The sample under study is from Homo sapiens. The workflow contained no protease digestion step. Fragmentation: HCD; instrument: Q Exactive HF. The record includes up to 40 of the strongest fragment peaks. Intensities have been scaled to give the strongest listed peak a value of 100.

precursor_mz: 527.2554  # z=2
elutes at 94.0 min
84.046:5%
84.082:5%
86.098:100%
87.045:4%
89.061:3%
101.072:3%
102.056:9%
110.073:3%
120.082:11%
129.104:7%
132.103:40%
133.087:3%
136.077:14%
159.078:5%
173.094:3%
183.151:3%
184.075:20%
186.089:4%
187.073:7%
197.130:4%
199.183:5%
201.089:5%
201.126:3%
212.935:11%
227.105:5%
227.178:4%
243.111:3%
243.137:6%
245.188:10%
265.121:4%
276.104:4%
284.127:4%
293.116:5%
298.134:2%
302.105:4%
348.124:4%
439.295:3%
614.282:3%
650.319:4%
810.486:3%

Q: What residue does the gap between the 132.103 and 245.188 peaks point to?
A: They sit 113.085 apart, and that matches leucine or isoleucine (L/I) (residue mass 113.084).

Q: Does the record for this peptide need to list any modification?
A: Modified: yes (oxidation on M3).

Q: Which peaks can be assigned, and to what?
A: 132.103 -> y1 +L; 245.188 -> y2 +L; 201.089 -> b2 +AE; 348.124 -> b3 +M[+15.9949]; 227.178 -> y2-H2O; 284.127 -> b3-CH4SO; 173.094 -> a2; 159.078 -> internal GE-CO; 187.073 -> internal GE; 243.137 -> internal EL; 276.104 -> internal M[+15.9949]Q; 84.046 -> imm(E-H2O); 86.098 -> imm(L/I); 101.072 -> imm(Q); 102.056 -> imm(E); 120.082 -> imm(F)

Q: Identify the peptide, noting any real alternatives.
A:
* AEM[+15.9949]QFGELL (confidence 99%)